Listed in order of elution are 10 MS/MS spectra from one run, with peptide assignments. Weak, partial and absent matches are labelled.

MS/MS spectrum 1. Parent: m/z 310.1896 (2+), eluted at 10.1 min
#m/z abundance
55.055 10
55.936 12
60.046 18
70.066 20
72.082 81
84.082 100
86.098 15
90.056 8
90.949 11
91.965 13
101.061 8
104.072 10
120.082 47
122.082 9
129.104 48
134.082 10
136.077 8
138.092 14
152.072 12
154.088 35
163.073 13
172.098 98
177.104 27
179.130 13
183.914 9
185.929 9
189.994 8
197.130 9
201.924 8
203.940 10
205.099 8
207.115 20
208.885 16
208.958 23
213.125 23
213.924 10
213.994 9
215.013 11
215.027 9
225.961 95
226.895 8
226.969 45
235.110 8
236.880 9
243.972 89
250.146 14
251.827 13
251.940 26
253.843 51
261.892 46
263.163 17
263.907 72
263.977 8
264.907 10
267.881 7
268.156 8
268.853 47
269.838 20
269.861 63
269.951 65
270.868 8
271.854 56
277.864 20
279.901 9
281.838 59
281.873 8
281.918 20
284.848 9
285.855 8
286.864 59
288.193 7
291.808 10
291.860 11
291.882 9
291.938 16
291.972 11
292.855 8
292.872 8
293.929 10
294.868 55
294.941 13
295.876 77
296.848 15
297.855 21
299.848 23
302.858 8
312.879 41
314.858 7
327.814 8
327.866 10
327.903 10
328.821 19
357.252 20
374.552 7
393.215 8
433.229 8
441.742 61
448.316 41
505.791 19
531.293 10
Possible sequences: unidentified

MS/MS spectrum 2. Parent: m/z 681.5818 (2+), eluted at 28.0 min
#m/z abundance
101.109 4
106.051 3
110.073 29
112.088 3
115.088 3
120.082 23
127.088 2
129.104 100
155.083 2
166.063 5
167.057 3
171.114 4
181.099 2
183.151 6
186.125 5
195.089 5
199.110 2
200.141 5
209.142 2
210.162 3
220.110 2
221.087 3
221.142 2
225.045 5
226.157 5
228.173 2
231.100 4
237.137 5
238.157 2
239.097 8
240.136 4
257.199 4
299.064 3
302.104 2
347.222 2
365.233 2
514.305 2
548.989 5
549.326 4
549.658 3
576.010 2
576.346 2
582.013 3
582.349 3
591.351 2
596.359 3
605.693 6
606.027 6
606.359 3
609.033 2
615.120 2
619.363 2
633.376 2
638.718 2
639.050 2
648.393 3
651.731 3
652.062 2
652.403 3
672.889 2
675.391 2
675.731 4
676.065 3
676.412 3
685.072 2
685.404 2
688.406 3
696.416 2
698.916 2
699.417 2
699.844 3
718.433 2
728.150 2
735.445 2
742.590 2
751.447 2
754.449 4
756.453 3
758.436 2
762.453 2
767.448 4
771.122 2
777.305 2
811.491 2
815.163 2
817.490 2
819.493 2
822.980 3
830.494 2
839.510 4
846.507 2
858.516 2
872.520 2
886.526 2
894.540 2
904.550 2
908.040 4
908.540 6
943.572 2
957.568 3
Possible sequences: no confident match

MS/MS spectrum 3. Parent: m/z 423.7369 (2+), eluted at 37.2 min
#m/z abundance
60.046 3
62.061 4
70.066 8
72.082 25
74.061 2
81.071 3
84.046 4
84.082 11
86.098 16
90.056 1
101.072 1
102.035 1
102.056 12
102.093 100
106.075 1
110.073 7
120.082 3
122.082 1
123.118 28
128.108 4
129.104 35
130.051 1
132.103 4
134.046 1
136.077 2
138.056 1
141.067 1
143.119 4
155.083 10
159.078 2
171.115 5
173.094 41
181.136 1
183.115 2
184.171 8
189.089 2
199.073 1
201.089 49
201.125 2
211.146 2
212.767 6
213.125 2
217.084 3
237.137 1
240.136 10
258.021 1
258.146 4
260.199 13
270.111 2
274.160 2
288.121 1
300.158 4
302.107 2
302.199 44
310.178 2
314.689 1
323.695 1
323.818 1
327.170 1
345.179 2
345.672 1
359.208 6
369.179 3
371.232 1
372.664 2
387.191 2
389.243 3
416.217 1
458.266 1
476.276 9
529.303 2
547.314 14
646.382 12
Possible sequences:
- AEVASEKL	strong
Chemical formula: C36H63N9O14; Organism: Homo sapiens
Ions assigned: 132.103 y1, 260.199 y2, 389.243 y3, 476.276 y4, 547.314 y5, 274.160 y5^2, 646.382 y6, 323.695 y6^2, 201.089 b2, 300.158 b3, 371.232 y3-H2O, 458.266 y4-H2O, 529.303 y5-H2O, 314.689 y6-H2O^2, 173.094 a2, 240.136 int VAS-H2O, 258.146 int VAS, 270.111 int ASE-H2O, 288.121 int ASE, 327.170 int SEK-H2O, 345.179 int SEK, 387.191 int EVAS, 416.217 int ASEK, 60.046 immonium S, 72.082 immonium V, 84.046 immonium E-H2O, 84.082 immonium K-NH3, 86.098 immonium L/I, 102.056 immonium E

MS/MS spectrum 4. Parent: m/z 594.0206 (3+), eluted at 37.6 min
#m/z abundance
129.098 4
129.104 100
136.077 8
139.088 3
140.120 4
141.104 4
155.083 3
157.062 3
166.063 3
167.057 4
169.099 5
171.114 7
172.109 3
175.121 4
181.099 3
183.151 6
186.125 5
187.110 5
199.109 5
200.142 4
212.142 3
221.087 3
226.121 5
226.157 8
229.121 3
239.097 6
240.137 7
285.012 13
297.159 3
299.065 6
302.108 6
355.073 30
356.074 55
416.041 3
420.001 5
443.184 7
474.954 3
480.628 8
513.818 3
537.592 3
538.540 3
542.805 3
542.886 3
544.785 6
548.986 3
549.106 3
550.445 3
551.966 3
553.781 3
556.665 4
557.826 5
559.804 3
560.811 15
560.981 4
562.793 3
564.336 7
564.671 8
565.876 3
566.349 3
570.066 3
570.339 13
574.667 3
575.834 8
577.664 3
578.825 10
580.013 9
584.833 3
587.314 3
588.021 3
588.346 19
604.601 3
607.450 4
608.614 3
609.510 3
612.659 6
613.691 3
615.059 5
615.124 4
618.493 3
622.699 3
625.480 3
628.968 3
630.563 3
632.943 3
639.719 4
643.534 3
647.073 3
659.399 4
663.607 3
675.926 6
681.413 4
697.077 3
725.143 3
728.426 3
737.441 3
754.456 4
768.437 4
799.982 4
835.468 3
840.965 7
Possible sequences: unknown

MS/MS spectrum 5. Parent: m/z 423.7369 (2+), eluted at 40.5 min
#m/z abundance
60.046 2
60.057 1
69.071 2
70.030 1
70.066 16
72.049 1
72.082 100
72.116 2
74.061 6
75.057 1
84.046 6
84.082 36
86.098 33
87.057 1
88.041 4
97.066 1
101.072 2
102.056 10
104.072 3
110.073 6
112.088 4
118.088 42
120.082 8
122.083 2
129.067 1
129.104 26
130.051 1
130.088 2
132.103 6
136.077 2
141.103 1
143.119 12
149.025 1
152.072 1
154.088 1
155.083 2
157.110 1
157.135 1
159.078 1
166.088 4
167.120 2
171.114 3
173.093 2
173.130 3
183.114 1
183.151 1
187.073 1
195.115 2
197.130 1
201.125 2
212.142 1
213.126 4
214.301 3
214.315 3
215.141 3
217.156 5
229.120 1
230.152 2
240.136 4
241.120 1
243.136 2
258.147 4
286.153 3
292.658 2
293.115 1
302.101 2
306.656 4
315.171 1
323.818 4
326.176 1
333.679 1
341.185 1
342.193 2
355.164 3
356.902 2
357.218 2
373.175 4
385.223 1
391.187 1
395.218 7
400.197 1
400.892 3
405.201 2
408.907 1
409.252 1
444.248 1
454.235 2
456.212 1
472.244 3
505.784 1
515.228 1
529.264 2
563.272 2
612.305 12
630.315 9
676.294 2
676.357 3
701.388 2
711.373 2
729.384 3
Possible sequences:
- KEDVGTVV	strong
Chemical formula: C36H63N9O14; Organism: Homo sapiens
Ions assigned: 118.088 y1, 217.156 y2, 258.147 b2, 373.175 b3, 472.244 b4, 529.264 b5, 630.315 b6, 729.384 b7, 357.218 y4-H2O, 240.136 b2-H2O, 241.120 b2-NH3, 355.164 b3-H2O, 454.235 b4-H2O, 612.305 b6-H2O, 306.656 b6-H2O^2, 711.373 b7-H2O, 230.152 a2, 444.248 a4, 701.388 a7, 159.078 int GT, 173.130 int TV-CO, 183.114 int TV-H2O, 201.125 int TV, 72.082 immonium V, 74.061 immonium T, 84.046 immonium E-H2O, 84.082 immonium K-NH3, 88.041 immonium D, 102.056 immonium E

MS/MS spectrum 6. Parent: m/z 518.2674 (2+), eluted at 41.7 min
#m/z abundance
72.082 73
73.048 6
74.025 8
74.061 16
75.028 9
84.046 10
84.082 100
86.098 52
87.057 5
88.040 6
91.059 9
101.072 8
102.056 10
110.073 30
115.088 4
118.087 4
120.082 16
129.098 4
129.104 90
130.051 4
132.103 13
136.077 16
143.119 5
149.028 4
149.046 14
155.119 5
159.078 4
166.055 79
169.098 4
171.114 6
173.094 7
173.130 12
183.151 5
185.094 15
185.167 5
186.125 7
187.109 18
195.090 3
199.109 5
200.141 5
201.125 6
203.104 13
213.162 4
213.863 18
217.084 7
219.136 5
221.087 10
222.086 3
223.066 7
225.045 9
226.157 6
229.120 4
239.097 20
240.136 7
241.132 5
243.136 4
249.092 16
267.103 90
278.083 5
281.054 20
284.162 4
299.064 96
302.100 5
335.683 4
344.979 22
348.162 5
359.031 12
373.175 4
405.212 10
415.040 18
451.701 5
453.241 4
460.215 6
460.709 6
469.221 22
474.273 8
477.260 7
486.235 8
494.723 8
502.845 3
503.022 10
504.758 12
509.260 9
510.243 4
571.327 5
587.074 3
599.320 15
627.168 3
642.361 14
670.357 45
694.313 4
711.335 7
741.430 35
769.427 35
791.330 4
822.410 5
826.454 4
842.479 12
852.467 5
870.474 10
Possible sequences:
- REEAIAVTM(+15.99)	strong
Chemical formula: C42H74N12O16S; Organism: Homo sapiens
Ions assigned: 166.055 y1, 267.103 y2, 486.235 b4, 599.320 b5, 670.357 b6, 335.683 b6^2, 769.427 b7, 870.474 b8, 203.104 y2-CH4SO, 249.092 y2-H2O, 348.162 y3-H2O, 852.467 b8-H2O, 571.327 a5, 642.361 a6, 741.430 a7, 842.479 a8, 509.260 p-H2O^2, 72.082 immonium V, 74.061 immonium T, 84.046 immonium E-H2O, 86.098 immonium L/I, 102.056 immonium E

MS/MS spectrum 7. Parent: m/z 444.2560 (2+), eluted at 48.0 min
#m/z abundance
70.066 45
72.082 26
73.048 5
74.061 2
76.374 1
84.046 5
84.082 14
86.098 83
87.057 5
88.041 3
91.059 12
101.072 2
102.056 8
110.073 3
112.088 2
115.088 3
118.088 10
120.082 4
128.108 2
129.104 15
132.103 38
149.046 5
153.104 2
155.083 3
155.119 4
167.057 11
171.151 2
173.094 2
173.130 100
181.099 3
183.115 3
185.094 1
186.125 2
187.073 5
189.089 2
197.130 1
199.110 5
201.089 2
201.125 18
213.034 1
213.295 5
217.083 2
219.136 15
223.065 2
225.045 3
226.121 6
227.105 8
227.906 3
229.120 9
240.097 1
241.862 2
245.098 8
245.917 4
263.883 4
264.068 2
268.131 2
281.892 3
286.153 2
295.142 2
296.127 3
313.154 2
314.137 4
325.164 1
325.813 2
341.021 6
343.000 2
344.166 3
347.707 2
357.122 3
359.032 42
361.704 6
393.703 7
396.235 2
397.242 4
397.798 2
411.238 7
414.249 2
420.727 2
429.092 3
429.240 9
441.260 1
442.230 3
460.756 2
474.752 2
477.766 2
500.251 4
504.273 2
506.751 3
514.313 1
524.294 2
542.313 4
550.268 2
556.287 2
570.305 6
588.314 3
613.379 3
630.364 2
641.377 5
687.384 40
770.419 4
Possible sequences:
- SLGGRAVEV	moderate
Ions assigned: 118.088 y1, 630.364 y6, 687.384 y7, 201.125 b2, 542.313 b6, 641.377 b7, 770.419 b8, 229.120 y2-H2O, 183.115 b2-H2O, 524.294 b6-H2O, 173.130 a2, 514.313 a6, 613.379 a7, 72.082 immonium V, 84.046 immonium E-H2O, 86.098 immonium L/I, 102.056 immonium E, 112.088 immonium R-NH3

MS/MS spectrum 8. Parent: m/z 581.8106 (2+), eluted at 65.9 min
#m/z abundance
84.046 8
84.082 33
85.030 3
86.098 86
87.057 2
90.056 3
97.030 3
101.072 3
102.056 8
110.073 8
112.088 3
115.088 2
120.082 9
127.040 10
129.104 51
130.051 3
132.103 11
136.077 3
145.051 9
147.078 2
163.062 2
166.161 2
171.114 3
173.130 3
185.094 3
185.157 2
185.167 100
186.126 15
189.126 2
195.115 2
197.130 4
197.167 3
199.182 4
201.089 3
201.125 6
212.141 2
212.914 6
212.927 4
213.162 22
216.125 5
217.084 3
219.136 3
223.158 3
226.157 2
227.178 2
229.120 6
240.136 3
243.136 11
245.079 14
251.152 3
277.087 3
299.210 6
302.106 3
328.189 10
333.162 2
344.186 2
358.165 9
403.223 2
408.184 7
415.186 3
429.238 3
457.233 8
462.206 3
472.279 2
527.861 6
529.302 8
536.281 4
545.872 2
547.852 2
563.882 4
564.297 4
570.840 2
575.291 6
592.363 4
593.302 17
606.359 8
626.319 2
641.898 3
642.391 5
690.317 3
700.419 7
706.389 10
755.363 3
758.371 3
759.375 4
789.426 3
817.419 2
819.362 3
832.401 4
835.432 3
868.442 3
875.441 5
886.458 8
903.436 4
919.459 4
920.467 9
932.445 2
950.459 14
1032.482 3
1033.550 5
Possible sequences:
- VIDEIGKM(+15.99)EL	very strong
Chemical formula: C50H87N11O18S; Organism: Homo sapiens
Ions assigned: 132.103 y1, 408.184 y3, 536.281 y4, 593.302 y5, 706.389 y6, 835.432 y7, 950.459 y8, 213.162 b2, 328.189 b3, 457.233 b4, 243.136 y2-H2O, 344.186 y3-CH4SO, 472.279 y4-CH4SO, 529.302 y5-CH4SO, 575.291 y5-H2O, 642.391 y6-CH4SO, 817.419 y7-H2O, 886.458 y8-CH4SO, 932.445 y8-H2O, 185.167 a2, 429.238 a4, 171.114 int IG, 186.126 int GK, 201.125 int ID-CO, 217.084 int DE-CO, 229.120 int ID, 245.079 int DE, 277.087 int M(+15.99)E, 299.210 int IGK, 333.162 int GKM(+15.99), 358.165 int IDE, 415.186 int DEIG, 462.206 int GKM(+15.99)E, 84.046 immonium E-H2O, 84.082 immonium K-NH3, 86.098 immonium L/I, 102.056 immonium E

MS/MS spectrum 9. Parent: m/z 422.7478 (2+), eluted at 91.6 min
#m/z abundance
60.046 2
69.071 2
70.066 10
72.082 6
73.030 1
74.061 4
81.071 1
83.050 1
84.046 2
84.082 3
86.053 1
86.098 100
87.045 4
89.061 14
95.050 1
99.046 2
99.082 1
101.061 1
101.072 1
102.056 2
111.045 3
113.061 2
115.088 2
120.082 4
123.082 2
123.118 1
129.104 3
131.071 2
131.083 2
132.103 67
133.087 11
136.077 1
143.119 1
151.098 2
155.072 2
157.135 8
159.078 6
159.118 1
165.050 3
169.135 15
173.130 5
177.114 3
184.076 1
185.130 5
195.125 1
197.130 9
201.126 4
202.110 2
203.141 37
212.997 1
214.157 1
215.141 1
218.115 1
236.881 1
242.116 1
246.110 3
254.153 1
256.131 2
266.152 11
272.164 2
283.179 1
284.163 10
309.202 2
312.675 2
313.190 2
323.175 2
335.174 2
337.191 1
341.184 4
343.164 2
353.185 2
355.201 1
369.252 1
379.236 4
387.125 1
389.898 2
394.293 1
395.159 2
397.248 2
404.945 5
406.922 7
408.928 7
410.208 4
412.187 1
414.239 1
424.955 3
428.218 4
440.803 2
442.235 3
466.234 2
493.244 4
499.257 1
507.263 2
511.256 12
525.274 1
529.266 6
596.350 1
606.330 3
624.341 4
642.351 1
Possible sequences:
- TGSPVSIAL	strong
Chemical formula: C37H65N9O13; Organism: Homo sapiens
Ions assigned: 132.103 y1, 203.141 y2, 159.078 b2, 246.110 b3, 343.164 b4, 442.235 b5, 529.266 b6, 642.351 b7, 185.130 y2-H2O, 511.256 b6-H2O, 624.341 b7-H2O, 74.061 a1, 131.083 a2, 218.115 a3, 414.239 a5, 169.135 int PV-CO, 173.130 int SI-CO, 197.130 int PV, 201.126 int SI, 242.116 int GSP, 254.153 int SIA-H2O, 266.152 int SPV-H2O, 272.164 int SIA, 284.163 int SPV, 341.184 int GSPV, 397.248 int PVSI, 60.046 immonium S, 70.066 immonium P, 72.082 immonium V, 86.098 immonium L/I

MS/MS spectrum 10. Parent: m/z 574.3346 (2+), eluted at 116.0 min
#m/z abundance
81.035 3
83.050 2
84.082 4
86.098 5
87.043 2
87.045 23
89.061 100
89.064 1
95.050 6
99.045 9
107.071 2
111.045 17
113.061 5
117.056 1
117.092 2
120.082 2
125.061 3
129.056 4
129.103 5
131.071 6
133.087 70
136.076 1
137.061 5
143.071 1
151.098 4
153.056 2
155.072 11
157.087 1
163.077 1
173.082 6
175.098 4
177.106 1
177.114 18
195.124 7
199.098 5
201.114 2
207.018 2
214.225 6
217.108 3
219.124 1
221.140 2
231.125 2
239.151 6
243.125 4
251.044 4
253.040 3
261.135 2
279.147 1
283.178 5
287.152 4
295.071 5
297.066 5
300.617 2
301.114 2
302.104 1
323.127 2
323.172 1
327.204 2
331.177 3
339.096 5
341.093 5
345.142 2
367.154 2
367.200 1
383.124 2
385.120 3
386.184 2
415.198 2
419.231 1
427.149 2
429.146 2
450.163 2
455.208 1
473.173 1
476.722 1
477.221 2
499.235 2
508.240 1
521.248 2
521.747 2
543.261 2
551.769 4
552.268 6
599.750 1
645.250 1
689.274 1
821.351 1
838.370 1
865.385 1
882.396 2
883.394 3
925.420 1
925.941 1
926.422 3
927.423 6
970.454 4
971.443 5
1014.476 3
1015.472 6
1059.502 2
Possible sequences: unidentified

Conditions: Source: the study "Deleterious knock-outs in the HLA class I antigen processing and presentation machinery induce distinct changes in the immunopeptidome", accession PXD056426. Sample: Homo sapiens. The workflow contained no protease digestion step. The measurements used Q Exactive HF as the mass spectrometer and HCD for fragmentation.